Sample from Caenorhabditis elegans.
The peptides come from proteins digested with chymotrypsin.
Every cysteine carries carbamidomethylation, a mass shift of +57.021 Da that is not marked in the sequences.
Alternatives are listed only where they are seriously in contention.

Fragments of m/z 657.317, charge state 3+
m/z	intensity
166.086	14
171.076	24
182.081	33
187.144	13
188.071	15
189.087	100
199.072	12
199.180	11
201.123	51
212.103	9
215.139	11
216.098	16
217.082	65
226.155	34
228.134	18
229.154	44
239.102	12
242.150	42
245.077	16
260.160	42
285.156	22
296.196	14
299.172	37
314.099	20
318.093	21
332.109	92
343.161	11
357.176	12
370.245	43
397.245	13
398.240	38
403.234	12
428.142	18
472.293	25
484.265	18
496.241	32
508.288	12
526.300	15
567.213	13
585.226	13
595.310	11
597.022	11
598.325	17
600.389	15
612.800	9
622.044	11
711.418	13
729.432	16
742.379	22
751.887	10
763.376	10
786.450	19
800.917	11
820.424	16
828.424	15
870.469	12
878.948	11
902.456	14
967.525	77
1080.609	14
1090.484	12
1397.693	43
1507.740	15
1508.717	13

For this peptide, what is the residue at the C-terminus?
The residue is tyrosine (Y).

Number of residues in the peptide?
The peptide has 17 residues.

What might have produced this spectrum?
SEDLQSDDLPKFVKEGY 99%

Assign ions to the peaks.
182.081 is y1 | 189.087 is a2 | 199.072 is b2-H2O | 216.098 is internal-QS | 217.082 is b2 | 226.155 is internal-PK | 239.102 is y2 | 242.150 is internal-LQ | 245.077 is internal-ED | 314.099 is b3-H2O | 318.093 is internal-SDD | 332.109 is b3 | 357.176 is internal-DLQ | 472.293 is internal-PKFV | 484.265 is y8²⁺ | 496.241 is y4 | 595.310 is y5 | 598.325 is y10²⁺ | 600.389 is internal-PKFVK | 729.432 is internal-PKFVKE | 742.379 is y6 | 763.376 is y13²⁺ | 870.469 is y7 | 967.525 is y8 | 1080.609 is y9 | 1397.693 is y12 | 1507.740 is y13-H2O | 1508.717 is y13-NH3

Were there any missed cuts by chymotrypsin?
The count is 2, after L4 and F12.

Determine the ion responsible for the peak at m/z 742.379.
The peak at m/z 742.379 is assigned to y6, which represents the last 6 residues (FVKEGY), charge 1+.

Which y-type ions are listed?
y1, y2, y4, y5, y6, y7, y8, y9, y10, y12 and y13.